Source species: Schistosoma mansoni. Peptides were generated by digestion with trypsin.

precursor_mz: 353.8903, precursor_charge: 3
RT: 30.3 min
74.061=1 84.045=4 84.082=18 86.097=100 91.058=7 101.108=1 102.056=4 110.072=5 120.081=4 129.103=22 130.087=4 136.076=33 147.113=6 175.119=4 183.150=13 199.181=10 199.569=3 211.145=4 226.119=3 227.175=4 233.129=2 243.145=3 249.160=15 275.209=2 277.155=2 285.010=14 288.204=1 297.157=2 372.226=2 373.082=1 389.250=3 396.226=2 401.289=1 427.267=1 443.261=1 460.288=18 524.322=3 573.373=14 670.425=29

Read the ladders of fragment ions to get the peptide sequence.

The precursor ion (m/z 353.8903, charge 3+) has a neutral mass of 1058.649 Da.

y fragments, read from the C-terminus, starting with one water and one proton (19.018):
y1 147.113: +128.095 = K
y2 275.209: +128.096 = K
y3 389.250: +114.041 = N
y4 460.288: +71.038 = A
y5 573.373: +113.085 = L/I
y6 670.425: +97.052 = P
What remains between the final y ion and the whole peptide (MH+)? 389.23 = an unresolved gap

What the steps support is [389.23 Da]PLANKK; they leave the rest open. I and L are not distinguished.

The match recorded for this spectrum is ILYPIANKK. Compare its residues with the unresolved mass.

389.23 = ILY (calculated 389.231)
Its calculated mass is 1058.649 Da, and the precursor gives 1058.649.

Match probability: 0.99
Annotated peaks:
imm L/I: 86.097
imm Y: 136.076
y6: 670.425
y1-H2O: 129.103
y4: 460.288
imm K-NH3: 84.082
internal LY-CO: 249.160
y5: 573.373
internal PI-CO: 183.150
a2: 199.181
y1: 147.113
b2: 227.175
y1-NH3: 130.087
internal PI: 211.145
y3: 389.250
internal NK: 243.145
internal PIANK: 524.322
y2: 275.209
internal PIAN: 396.226
b3-H2O: 372.226
internal LY: 277.155
y1++: 74.061
imm K: 101.108
y4-NH3: 443.261
internal IANK: 427.267